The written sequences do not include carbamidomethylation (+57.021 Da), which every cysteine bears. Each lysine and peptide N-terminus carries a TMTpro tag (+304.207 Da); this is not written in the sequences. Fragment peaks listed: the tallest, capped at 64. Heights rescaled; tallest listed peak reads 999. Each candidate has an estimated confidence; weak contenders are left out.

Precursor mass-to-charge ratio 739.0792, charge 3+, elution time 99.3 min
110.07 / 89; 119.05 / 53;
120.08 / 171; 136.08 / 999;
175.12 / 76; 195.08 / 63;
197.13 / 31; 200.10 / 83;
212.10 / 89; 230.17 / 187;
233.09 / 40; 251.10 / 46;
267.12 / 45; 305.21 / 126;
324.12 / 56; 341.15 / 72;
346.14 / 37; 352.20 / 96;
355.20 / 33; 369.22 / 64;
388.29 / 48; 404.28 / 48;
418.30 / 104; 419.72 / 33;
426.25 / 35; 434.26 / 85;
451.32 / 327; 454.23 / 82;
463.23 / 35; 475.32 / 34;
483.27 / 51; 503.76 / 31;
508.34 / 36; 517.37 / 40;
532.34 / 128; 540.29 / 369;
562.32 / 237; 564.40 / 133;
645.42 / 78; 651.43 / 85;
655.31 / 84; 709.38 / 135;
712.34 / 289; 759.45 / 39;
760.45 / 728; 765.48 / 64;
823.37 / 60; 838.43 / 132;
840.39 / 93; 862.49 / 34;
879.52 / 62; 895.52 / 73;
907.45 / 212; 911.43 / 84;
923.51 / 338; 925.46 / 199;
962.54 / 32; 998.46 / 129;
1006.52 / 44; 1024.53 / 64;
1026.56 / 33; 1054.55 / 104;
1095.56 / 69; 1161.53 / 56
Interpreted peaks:
451.32 → y1
562.32 → b2
907.45 → b5-18
925.46 → b5
120.08 → immonium F
709.38 → b3
564.40 → y2
838.43 → b4
305.21 → tag ion
434.26 → b1
651.43 → y3
1095.56 → b7
1024.53 → b6
765.48 → y4
879.52 → y5
1006.52 → b6-18
862.49 → y5-17
ID: EQFESVAQLNNSLK
Probability correct: 0.99
Modifications: only the fixed ones; Molecular formula: C85[13C]14H161N21[15N]4O31; Mass error: +0.7 ppm; Share of listed intensity explained: 29%; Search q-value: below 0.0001; From protein: Nesprin-2 (SYNE2, Q8WXH0); Position in protein: 1988-2001; Protein's organism: Homo sapiens

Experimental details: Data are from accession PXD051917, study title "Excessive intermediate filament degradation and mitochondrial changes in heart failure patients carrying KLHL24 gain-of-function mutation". The biological source of the sample is Homo sapiens. The digest was prepared with trypsin. The peptide ions were fragmented by HCD; the mass spectrometer was Orbitrap Exploris 480.